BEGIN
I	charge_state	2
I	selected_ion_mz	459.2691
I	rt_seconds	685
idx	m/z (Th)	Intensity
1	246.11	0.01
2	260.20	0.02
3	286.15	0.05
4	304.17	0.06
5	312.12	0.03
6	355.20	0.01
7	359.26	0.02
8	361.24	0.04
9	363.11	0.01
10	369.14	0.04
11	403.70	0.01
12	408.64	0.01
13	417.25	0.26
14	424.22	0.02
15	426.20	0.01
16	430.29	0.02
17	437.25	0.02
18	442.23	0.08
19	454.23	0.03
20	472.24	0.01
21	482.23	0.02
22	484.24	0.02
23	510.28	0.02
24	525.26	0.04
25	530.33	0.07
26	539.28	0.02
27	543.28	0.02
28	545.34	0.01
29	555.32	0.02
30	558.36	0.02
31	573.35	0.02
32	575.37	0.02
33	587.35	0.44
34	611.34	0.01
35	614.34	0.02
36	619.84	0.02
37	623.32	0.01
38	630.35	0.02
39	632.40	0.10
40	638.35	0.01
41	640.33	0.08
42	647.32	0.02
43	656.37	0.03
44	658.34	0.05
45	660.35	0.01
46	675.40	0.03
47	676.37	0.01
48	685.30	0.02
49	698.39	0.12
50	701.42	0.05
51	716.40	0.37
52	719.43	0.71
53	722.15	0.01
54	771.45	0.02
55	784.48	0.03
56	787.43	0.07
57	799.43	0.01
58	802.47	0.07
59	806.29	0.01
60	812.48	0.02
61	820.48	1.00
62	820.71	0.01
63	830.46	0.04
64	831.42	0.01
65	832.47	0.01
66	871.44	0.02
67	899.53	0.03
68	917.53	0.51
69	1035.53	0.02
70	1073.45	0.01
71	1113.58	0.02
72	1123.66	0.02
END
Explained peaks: 260.20 y2 | 361.24 y3 | 575.37 y5 | 632.40 y6 | 719.43 y7 | 820.48 y8 | 658.34 b7 | 558.36 y5-17 | 701.42 y7-18 | 802.47 y8-18 | 426.20 b5-18 | 539.28 b6-18 | 640.33 b7-18 | 630.35 a7 | 917.53 parent | 246.11 internal TSG
Best candidate: PTSGTLTIK (99%)
Mods: none
Formula: C40H72N10O14
Theoretical neutral mass: 916.5229 Da
Backbone bonds with an ion: 6 of 8
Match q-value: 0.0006
Stretches of unproven order: T5-L6, I8-K9

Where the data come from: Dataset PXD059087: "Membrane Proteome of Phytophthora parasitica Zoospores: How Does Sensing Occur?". The biological source of the sample is Phytophthora nicotianae. Sample details: material: zoospore flagella membrane fraction; time: zoospore stage; medium: V8 liquid medium, then 2% water agar for 7 days, zoospores released in water; extract: membrane-enriched (Mem-PER), SDS-PAGE gel band in-gel tryptic digest. Digestion: trypsin. The data come from timsTOF Pro.